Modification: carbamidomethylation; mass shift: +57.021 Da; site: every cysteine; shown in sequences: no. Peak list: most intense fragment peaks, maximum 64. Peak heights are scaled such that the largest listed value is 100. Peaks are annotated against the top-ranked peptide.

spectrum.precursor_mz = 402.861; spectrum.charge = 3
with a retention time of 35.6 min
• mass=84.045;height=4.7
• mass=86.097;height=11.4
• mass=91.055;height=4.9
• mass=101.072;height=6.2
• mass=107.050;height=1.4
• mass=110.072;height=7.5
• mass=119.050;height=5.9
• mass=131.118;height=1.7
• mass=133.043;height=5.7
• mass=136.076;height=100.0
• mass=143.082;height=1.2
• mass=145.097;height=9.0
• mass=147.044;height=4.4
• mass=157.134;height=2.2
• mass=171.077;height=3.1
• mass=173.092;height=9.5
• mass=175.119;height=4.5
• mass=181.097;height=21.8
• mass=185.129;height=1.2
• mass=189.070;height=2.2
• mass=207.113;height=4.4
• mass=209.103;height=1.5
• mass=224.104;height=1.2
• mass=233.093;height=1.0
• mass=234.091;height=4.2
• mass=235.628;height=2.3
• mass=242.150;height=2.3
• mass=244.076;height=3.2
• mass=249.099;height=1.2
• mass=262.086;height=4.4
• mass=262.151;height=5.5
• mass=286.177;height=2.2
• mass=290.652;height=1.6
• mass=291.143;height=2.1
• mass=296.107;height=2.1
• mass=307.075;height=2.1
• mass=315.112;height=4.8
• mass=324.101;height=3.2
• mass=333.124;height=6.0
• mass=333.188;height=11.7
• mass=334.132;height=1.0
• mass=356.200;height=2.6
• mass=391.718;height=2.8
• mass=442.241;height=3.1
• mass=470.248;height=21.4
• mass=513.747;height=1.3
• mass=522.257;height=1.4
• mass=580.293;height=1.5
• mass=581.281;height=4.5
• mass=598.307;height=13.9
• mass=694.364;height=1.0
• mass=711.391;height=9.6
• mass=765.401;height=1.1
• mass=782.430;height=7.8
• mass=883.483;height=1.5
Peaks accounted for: 84.045 (Imm-Q-NH3) | 86.097 (Imm-L/I) | 101.072 (Imm-Q) | 110.072 (Imm-H) | 133.043 (Imm-C(cam)) | 136.076 (Imm-Y) | 145.097 (internal TA-CO) | 157.134 (internal AL-CO) | 173.092 (internal TA) | 175.119 (y1) | 185.129 (internal AL) | 209.103 (internal HA) | 234.091 (internal CT-CO) | 235.628 (y4²⁺) | 242.150 (internal LQ) | 244.076 (internal CT-H2O) | 262.086 (internal CT) | 262.151 (y2) | 286.177 (internal TAL) | 290.652 (y5-H2O²⁺) | 291.143 (y5-NH3²⁺) | 296.107 (a2) | 315.112 (internal CTA-H2O) | 324.101 (b2) | 333.124 (internal CTA) | 333.188 (y3) | 356.200 (y6²⁺) | 391.718 (y7²⁺) | 442.241 (y8²⁺) | 470.248 (y4) | 513.747 (y9-NH3²⁺) | 522.257 (y9²⁺) | 580.293 (y5-H2O) | 581.281 (y5-NH3) | 598.307 (y5) | 694.364 (y6-NH3) | 711.391 (y6) | 765.401 (y7-NH3) | 782.430 (y7) | 883.483 (y8)
Peptide call: YCTALQHASR 0.99
Mods: only the fixed ones
Molecular formula: C50H79N17O16S
Backbone bonds with an ion: 9 of 9
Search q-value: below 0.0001
Protein match: Uncharacterized protein (LtaPh_3549900, A0A640KU21)
Position in protein: 1003-1012
Protein's organism: Leishmania tarentolae
Precursor neutral mass: 1205.561 Da

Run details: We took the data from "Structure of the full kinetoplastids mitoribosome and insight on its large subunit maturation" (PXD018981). Species listed for the study: Leishmania tarentolae and Trypanosoma cruzi cruzi. Peptides were generated by digestion with trypsin. Fragmentation was carried out by HCD, with Q Exactive as the instrument.